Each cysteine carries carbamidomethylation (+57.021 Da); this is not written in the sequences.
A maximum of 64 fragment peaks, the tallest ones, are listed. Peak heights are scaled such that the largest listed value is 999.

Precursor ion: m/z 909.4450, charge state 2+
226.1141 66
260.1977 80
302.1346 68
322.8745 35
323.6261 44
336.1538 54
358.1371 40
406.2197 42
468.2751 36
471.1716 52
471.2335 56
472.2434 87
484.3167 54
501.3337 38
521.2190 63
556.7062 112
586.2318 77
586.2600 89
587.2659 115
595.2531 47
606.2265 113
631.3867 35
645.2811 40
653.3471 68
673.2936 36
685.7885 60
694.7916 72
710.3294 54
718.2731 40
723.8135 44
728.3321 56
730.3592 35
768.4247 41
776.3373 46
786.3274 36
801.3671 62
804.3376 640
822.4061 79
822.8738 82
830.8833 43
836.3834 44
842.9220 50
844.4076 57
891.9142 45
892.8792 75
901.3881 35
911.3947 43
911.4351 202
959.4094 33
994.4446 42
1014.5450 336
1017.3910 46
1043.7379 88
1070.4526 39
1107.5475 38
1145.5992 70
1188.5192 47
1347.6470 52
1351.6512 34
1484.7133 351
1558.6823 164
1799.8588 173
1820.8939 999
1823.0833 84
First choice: GLYHDSMPGTEEQLLK, probability 99%
Mods: none | Chemical formula: C79H124N20O27S | Precursor mass error: +4.9 ppm | Share of listed intensity explained: 37% | Backbone bonds with an ion: 10 of 15 | From protein: Tyrosine--tRNA ligase (tyrS, A5FMI1) | Species: Flavobacterium johnsoniae | Neutral mass: 1816.875 Da
Matched peaks:
226.1141 66 ?
260.1977 80 y2
302.1346 68 ?
322.8745 35 ?
323.6261 44 ?
336.1538 54 ?
358.1371 40 ?
406.2197 42 ?
468.2751 36 ?
471.1716 52 ?
471.2335 56 b4
472.2434 87 ?
484.3167 54 y4-NH3
501.3337 38 y4
521.2190 63 b10-H2O^2
556.7062 112 ?
586.2318 77 ?
586.2600 89 b5
587.2659 115 ?
595.2531 47 ?
606.2265 113 ?
631.3867 35 ?
645.2811 40 ?
653.3471 68 ?
673.2936 36 b6
685.7885 60 ?
694.7916 72 ?
710.3294 54 ?
718.2731 40 ?
723.8135 44 ?
728.3321 56 ?
730.3592 35 ?
768.4247 41 ?
776.3373 46 a7
786.3274 36 b7-H2O
801.3671 62 ?
804.3376 640 b7
822.4061 79 ?
822.8738 82 ?
830.8833 43 ?
836.3834 44 b15^2
842.9220 50 ?
844.4076 57 ?
891.9142 45 ?
892.8792 75 ?
901.3881 35 b8
911.3947 43 ?
911.4351 202 ?
959.4094 33 ?
994.4446 42 ?
1014.5450 336 y9
1017.3910 46 ?
1043.7379 88 ?
1070.4526 39 ?
1107.5475 38 ?
1145.5992 70 y10
1188.5192 47 b11
1347.6470 52 y12
1351.6512 34 ?
1484.7133 351 y13
1558.6823 164 b14
1799.8588 173 ?
1820.8939 999 ?
1823.0833 84 ?

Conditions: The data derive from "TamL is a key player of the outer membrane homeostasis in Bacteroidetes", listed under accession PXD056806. Sample source (organism): Flavobacterium johnsoniae. Recorded for this sample: medium: CYE medium. Protein cleavage by trypsin. The spectra were recorded on timsTOF Pro.